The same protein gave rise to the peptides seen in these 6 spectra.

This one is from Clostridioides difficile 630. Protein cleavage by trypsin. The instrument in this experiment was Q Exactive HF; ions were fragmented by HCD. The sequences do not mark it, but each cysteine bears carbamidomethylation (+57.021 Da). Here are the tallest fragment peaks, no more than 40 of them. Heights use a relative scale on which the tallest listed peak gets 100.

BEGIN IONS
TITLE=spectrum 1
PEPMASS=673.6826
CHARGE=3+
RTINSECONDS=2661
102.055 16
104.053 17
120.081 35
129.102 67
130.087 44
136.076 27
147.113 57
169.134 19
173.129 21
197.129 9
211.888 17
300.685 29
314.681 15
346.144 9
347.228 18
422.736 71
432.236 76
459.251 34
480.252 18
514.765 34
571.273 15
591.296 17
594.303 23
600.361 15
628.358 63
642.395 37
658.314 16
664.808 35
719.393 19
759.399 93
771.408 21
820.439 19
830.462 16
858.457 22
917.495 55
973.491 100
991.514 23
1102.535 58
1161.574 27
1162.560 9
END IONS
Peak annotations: imm. E at 102.055 | imm. M at 104.053 | imm. F at 120.081 | y1-H2O at 129.102 | y1-NH3 at 130.087 | y1 at 147.113 | internal-PV-CO at 169.134 | internal-PV at 197.129 | b5++ at 314.681 | internal-MVD at 346.144 | y3 at 347.228 | b3 at 432.236 | y8++ at 459.251 | y9-H2O++ at 514.765 | internal-PTKED at 571.273 | y5 at 591.296 | a5 at 600.361 | b5 at 628.358 | y6 at 719.393 | b6 at 759.399 | y7 at 820.439 | b7 at 858.457 | y8 at 917.495 | b8 at 973.491 | b9 at 1102.535 | y10 at 1161.574
Suggested sequence: RFQPVMVDEPTKEDSIK 0.90

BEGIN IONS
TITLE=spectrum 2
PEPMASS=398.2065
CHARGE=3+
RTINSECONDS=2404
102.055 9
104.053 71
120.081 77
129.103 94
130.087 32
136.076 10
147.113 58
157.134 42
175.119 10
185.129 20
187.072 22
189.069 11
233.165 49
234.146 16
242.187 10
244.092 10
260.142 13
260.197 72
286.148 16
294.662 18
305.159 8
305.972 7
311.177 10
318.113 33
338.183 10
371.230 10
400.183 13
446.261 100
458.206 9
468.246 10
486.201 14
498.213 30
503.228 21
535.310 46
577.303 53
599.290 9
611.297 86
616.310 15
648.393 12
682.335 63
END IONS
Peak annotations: imm. E at 102.055 | imm. M at 104.053 | y1-H2O at 129.103 | y1-NH3 at 130.087 | y1 at 147.113 | y2-H2O at 242.187 | b2 at 260.142 | y2 at 260.197 | internal-MGE at 318.113 | y3-H2O at 371.230 | y4 at 446.261 | b8-H2O++ at 458.206 | b4-NH3 at 486.201 | b4 at 503.228 | y5 at 577.303 | b5-NH3 at 599.290 | b5 at 616.310
Suggested sequence: MKENIMGELK 0.99

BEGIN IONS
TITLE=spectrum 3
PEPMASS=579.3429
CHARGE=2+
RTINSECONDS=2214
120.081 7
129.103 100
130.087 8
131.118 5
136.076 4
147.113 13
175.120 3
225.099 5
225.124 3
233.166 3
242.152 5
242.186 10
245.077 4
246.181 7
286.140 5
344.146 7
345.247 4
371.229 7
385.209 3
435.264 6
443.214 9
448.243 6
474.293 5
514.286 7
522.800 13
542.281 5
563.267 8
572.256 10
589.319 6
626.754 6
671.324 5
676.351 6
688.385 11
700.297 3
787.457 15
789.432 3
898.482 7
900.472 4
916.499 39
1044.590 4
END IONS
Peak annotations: y1-H2O at 129.103 | y1-NH3 at 130.087 | y1 at 147.113 | b2 at 242.186 | internal-DE at 245.077 | y2 at 246.181 | internal-VDE at 344.146 | y3 at 345.247 | b3 at 371.229 | internal-EVVD at 443.214 | b8-NH3++ at 448.243 | y4 at 474.293 | y9-NH3++ at 514.286 | y9++ at 522.800 | y5 at 589.319 | y6 at 688.385 | y7 at 787.457 | y8-H2O at 898.482 | y8 at 916.499 | y9 at 1044.590
Suggested sequence: IKEVVDEVVK 0.99

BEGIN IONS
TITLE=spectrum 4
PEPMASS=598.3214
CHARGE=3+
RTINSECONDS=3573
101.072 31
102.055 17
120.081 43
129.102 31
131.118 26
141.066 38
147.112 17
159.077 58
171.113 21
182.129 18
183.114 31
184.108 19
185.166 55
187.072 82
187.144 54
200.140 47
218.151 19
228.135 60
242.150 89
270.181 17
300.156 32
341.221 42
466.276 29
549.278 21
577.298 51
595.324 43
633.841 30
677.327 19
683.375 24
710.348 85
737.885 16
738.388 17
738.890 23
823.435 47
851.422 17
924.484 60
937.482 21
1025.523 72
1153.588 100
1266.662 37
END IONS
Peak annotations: imm. Q at 101.072 | imm. E at 102.055 | y1-H2O at 129.102 | y1 at 147.112 | a2 at 159.077 | internal-IG at 171.113 | b2 at 187.072 | internal-QV-CO at 200.140 | internal-QV at 228.135 | internal-IQ at 242.150 | internal-VIG at 270.181 | b3 at 300.156 | internal-IQV at 341.221 | y3 at 466.276 | y10++ at 577.298 | y4 at 595.324 | y11++ at 633.841 | y12++ at 683.375 | y5 at 710.348 | y13-H2O++ at 738.388 | y13-NH3++ at 738.890 | y6 at 823.435 | y7 at 924.484 | y8 at 1025.523 | y10 at 1153.588 | y11 at 1266.662
Suggested sequence: GEIQVIGATTIDEYRK 0.99

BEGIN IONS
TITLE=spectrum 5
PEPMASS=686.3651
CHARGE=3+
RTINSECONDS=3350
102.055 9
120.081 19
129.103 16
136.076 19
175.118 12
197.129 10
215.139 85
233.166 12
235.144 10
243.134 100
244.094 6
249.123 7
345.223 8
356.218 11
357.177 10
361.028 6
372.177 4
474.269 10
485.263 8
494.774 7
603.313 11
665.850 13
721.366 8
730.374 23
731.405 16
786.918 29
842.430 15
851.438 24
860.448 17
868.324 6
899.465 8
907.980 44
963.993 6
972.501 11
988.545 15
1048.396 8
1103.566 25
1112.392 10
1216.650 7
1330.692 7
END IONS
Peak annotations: imm. E at 102.055 | y1 at 175.118 | a2 at 215.139 | b2 at 243.134 | internal-EN at 244.094 | y3 at 345.223 | b3 at 356.218 | internal-IEN at 357.177 | internal-ELE at 372.177 | y4 at 474.269 | b4 at 485.263 | y8++ at 494.774 | y5 at 603.313 | y11++ at 665.850 | y12-H2O++ at 721.366 | y12++ at 730.374 | y6 at 731.405 | y13++ at 786.918 | y7-H2O at 842.430 | y14++ at 851.438 | y7 at 860.448 | y15-NH3++ at 899.465 | y15++ at 907.980 | y16-NH3++ at 963.993 | y16++ at 972.501 | y8 at 988.545 | y9 at 1103.566 | y10 at 1216.650 | y11 at 1330.692
Suggested sequence: LELEIENIDKEKEEAVR 0.99

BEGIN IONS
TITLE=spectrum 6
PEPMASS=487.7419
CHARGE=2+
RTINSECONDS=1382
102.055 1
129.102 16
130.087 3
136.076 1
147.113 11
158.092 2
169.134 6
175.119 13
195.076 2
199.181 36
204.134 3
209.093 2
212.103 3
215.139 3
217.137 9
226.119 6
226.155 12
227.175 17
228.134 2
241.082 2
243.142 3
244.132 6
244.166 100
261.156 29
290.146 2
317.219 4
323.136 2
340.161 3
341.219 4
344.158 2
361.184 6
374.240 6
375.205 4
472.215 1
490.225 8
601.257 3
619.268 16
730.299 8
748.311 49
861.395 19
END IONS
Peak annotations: imm. E at 102.055 | y1-NH3 at 158.092 | y1 at 175.119 | a2 at 199.181 | b2 at 227.175 | y2 at 290.146 | y3-NH3 at 344.158 | y3 at 361.184 | y4-H2O at 472.215 | y4 at 490.225 | y5-H2O at 601.257 | y5 at 619.268 | y6-H2O at 730.299 | y6 at 748.311 | y7 at 861.395
Suggested sequence: ILEEEADR 0.99

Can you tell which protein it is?
Class III stress response-related ATPase, AAA+ superfamily (clpC, Q18CA9).

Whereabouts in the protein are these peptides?
IKEVVDEVVK (266-275), GEIQVIGATTIDEYRK (313-328), RFQPVMVDEPTKEDSIK (339-355), LELEIENIDKEKEEAVR (422-438), ILEEEADR (496-503), MKENIMGELK (694-703).

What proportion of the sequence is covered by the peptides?
Coverage: 78 of 815 residues, 10%.